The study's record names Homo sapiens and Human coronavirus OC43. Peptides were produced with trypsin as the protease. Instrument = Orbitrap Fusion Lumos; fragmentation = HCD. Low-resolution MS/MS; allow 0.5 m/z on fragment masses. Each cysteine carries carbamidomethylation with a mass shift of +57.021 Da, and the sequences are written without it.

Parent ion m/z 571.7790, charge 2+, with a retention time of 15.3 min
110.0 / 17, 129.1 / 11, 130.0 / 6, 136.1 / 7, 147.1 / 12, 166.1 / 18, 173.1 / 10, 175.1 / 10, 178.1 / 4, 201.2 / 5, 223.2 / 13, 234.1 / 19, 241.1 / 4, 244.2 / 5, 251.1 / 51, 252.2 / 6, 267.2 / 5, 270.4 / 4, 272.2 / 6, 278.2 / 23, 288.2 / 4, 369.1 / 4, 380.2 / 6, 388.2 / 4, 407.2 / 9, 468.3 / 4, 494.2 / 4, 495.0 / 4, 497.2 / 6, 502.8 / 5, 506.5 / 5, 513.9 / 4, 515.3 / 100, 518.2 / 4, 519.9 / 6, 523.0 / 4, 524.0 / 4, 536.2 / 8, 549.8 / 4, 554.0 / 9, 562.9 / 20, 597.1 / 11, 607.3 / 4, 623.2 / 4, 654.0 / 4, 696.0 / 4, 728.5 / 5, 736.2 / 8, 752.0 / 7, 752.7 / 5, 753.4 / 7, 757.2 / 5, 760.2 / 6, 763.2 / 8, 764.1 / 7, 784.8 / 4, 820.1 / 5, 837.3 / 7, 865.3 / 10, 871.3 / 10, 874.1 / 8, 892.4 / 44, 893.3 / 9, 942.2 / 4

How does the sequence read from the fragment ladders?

A precursor at m/z 571.7790 with charge 2+ means a neutral mass of 1141.543 Da.

y ladder (C-terminus first), start = water + proton (19.018):
y1 147.1: +128.1 = K/Q
y2 278.2: +131.1 = M
y3 407.2: +129.0 = E
y4 536.2: +129.0 = E
y 892.4: +356.2 = a stretch of undetermined residues
From the final y ion to the whole peptide (MH+): 250.2 = possibly H + L/I, or S + Y

b fragments, read from the N-terminus, starting with one proton (1.007):
b2 251.1: +250.1 = possibly H + L/I, or S + Y
b3 380.2: +129.1 = E
b4 494.2: +114.0 = N
b5 607.3: +113.1 = L/I
b7 865.3: +258.0 = a mass that would fit E + E
The last b ion falls 259.2 short of MH+ minus water, which corresponds to possibly C(+57.02) + V, or K/Q + M

From these steps alone: [250.1]ENLEEM(K/Q). L stands for leucine or isoleucine, which have the same mass.

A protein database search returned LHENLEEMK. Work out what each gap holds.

LH accounts for the 250.1 gap (calc. 250.143).
Total: 1141.544 Da calculated, 1141.543 Da from the precursor.

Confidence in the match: 0.99
Ions assigned: {"imm H": 110.0, "y1-H2O": 129.1, "y1": 147.1, "a2": 223.2, "b2-NH3": 234.1, "b2": 251.1, "y2": 278.2, "b3": 380.2, "y3": 407.2, "b4": 494.2, "y8(2+)": 515.3, "y4-H2O": 518.2, "y4": 536.2, "precursor-H2O(2+)": 562.9, "b5": 607.3, "b7": 865.3, "y7": 892.4, "y7 iso1": 893.3}